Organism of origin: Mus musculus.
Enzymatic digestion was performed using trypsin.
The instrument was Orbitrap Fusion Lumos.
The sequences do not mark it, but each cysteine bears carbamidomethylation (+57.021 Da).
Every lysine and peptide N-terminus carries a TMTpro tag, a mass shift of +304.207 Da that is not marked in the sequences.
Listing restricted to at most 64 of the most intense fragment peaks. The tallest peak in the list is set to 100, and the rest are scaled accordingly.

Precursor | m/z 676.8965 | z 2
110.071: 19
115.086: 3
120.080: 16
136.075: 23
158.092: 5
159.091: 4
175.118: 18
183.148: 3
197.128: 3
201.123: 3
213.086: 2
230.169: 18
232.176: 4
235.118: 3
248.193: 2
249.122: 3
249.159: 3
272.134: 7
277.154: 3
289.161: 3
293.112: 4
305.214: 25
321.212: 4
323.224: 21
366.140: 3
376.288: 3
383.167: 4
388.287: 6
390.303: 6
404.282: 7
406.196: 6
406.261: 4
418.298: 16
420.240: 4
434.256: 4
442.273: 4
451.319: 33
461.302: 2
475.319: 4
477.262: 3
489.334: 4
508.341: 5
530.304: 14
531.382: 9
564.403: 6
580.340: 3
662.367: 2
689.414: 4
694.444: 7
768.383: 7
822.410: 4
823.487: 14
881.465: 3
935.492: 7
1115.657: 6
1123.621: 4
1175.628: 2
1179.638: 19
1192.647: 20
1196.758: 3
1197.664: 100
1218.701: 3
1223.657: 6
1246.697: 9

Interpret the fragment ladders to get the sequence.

A precursor at m/z 676.8965 with charge 2+ means a neutral mass of 1351.778 Da.

The y series goes from the C-terminus, and its starting value is water plus a proton (19.018):
y1 175.118: +156.100 = R
y2 289.161: +114.043 = N
y4 530.304: +241.143 = a mass that would fit L/I + Q
y6 822.410: +292.106 = a mass that would fit E + Y
y7 935.492: +113.082 = L/I
What is left from the last y ion to MH+: 417.29 = L/I with the terminal +304.21

Here is the b series, read from the N-terminus and starting from a proton (1.007):
b1 418.298: +417.291 = L/I with the terminal +304.21
b2 531.382: +113.084 = L/I
b3 694.444: +163.062 = Y
b4 823.487: +129.043 = E

Sequence with mass gaps: LLYE[241.143]NR. Each L may be isoleucine.

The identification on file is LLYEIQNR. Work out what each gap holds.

IQ accounts for the 241.143 gap (calc. 241.143).
Whole peptide: calculated 1351.778 Da, measured 1351.778.

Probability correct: 0.99
Peaks accounted for:
- 136.075: imm Y
- 158.092: y1-NH3
- 175.118: y1
- 272.134: y2-NH3
- 289.161: y2
- 305.214: whole tag
- 390.303: a1
- 406.196: internal LYE
- 418.298: b1
- 530.304: y4
- 531.382: b2
- 694.444: b3
- 822.410: y6
- 823.487: b4
- 935.492: y7